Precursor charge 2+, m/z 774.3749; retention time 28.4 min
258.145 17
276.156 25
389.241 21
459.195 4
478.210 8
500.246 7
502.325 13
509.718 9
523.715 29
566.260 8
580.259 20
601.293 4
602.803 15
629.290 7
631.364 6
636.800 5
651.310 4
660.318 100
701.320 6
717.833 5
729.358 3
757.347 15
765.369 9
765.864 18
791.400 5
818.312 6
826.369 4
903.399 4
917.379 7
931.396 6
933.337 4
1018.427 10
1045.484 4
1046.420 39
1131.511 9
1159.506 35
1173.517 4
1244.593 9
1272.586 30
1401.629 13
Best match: LDDREQC(cam)Q(deam)LIEK
Conf.: 99%
Mods: carbamidomethylation on C7 and deamidation on Q8
Calculated monoisotopic mass: 1546.7297 Da
Mass error: +3.6 ppm
Matched intensity: 90%
Bond coverage: 11 of 11
Residues whose order the peaks leave open: none
Peak annotations: 258.15 y2-H2O | 276.16 y2 | 389.24 y3 | 459.20 b7++ | 500.25 b4 | 502.33 y4 | 523.72 b8++ | 580.26 b9++ | 601.29 a5 | 602.80 y9++ | 629.29 b5 | 631.36 y5 | 636.80 b10++ | 651.31 y10-H2O++ | 660.32 y10++ | 701.32 b11++ | 717.83 y11++ | 729.36 a6 | 757.35 b6 | 765.37 precursor-H2O++ | 765.86 precursor-NH3++ | 791.40 y6 | 917.38 b7 | 1018.43 a8 | 1046.42 b8 | 1131.51 a9 | 1159.51 b9 | 1244.59 a10 | 1272.59 b10 | 1401.63 b11

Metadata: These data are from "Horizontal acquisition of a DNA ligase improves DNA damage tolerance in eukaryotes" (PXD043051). The biological material was derived from Adineta vaga. The sample: material: whole animal soluble protein extract. Digestion enzyme: trypsin. Measured on timsTOF Pro.